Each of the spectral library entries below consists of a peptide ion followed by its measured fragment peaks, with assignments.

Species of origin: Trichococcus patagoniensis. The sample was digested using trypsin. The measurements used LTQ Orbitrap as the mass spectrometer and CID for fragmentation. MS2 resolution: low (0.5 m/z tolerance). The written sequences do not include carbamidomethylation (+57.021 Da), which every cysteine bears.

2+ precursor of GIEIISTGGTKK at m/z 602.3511
299.3	5	?
299.9	23	b3
367.9	5	?
385.1	9	a4
412.3	9	?
412.9	30	b4
452.8	14	y9++
482.0	4	?
490.3	17	y5
498.0	8	a5
499.6	5	?
508.2	24	b5-H2O
508.9	5	?
517.2	54	y10++
525.9	11	b5
582.8	5	?
583.6	8	?
584.5	25	?
585.7	4	?
591.2	21	y6
592.3	5	y6 isotope
593.3	26	parent-H2O++
625.2	4	?
645.1	4	?
659.3	4	?
660.2	5	y7-H2O
678.3	87	y7
679.3	6	y7 isotope
773.3	8	y8-H2O
790.8	15	?
791.4	100	y8
792.4	6	y8 isotope
904.3	48	y9
905.3	4	y9 isotope
911.2	4	b10-H2O
929.1	5	?
1033.4	24	y10
1039.3	5	b11-H2O
1056.9	4	?
1075.2	4	?
Estimated probability: 0.99

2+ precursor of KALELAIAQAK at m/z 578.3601
238.1	22	?
243.1	19	?
313.0	36	b3
372.3	19	?
406.1	56	?
428.5	19	?
442.6	32	?
448.2	23	?
450.4	33	?
499.9	46	?
506.0	22	?
518.0	30	?
520.8	30	?
532.8	30	?
543.2	44	?
550.1	52	?
555.2	43	b5
555.9	19	?
557.0	62	?
560.2	70	?
561.2	100	?
563.6	51	?
569.4	48	parent-H2O++
606.2	38	?
649.9	41	?
714.1	94	y7
715.0	35	y7 isotope
718.3	33	?
739.3	33	b7
750.6	26	?
787.0	24	?
826.3	31	?
844.7	22	?
912.3	28	?
913.4	24	?
956.6	56	y9
992.1	19	?
1009.6	47	b10
1027.3	77	y10
1028.1	23	?
Estimated probability: 0.99

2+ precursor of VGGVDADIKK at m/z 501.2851
147.1	4	y1
157.0	5	b2
214.0	11	b3
275.4	8	?
284.9	20	a4
312.6	6	?
313.3	5	?
329.0	6	?
378.2	5	?
388.3	13	y3
400.2	5	a5
414.9	3	?
423.2	44	y8++
427.9	17	b5
451.8	100	y9++
455.3	3	?
470.8	6	?
478.7	4	?
483.7	14	?
489.5	4	?
492.2	22	parent-H2O++
494.3	3	?
573.7	4	?
574.3	20	y5
587.5	3	?
614.1	18	b7
627.9	7	?
654.0	4	?
682.0	3	?
688.7	8	?
689.4	68	y6
709.2	4	b8-H2O
727.1	10	b8
755.5	8	?
788.3	7	y7
845.2	31	y8
846.1	5	y8 isotope
855.2	17	b9
873.2	5	?
902.2	28	y9
Estimated probability: 0.99